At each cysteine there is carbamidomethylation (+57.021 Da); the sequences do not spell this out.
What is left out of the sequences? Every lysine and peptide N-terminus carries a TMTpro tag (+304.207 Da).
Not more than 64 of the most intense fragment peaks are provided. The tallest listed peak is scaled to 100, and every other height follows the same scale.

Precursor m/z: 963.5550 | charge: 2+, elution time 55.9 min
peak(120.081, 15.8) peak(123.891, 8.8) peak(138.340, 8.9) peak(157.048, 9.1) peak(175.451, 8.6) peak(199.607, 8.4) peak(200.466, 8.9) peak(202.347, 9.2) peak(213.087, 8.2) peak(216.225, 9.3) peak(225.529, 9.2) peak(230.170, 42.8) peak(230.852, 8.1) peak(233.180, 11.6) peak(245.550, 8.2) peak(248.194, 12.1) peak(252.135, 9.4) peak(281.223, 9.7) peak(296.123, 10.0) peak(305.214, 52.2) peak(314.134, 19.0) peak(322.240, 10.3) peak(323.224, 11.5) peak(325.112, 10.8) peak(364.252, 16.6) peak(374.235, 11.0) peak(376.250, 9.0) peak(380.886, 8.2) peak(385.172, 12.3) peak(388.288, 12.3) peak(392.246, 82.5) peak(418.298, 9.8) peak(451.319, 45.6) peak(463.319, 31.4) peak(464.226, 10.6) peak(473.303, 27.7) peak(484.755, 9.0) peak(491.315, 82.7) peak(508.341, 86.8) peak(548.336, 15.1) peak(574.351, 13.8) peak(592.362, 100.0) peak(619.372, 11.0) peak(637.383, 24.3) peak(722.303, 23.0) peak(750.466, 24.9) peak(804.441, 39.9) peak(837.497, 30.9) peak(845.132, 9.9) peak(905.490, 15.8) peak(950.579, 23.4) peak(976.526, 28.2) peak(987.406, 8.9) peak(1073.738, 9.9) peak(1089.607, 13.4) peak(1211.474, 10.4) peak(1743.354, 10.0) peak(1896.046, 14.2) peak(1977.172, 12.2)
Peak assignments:
ion	m/z
y1 +K	451.32
y2 +G	508.34
y3 +E	637.38
y4 +L	750.47
y5 +S	837.50
y6 +L	950.58
b1 +S	392.25
b2 +V	491.32
b3 +T	592.36
b5 +PD	804.44
b6 +T	905.49
b7 +A	976.53
b8 +L	1089.61
y3-H2O	619.37
b2-H2O	473.30
b3-H2O	574.35
a1	364.25
a2	463.32
int(PD)	213.09
int(TPD-H2O)	296.12
int(TPD)	314.13
int(PDTA)	385.17
tag ion	305.21
Peptide matches:
1. SVTPDTALSLEGK (confidence 99%)
Formula: C72[13C]14H146N16[15N]4O28; Calculated mass: 1925.0967 Da; Precursor error: -0.6 ppm; Share of listed intensity explained: 66%; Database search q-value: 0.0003; Source protein: FAT atypical cadherin 4 (Fat4, D3ZEH1); Observed mass: 1925.095 Da

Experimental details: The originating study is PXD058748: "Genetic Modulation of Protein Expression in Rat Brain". The sample material stems from Rattus norvegicus. Cleaved with trypsin. Instrument: Orbitrap Fusion; fragmentation: HCD.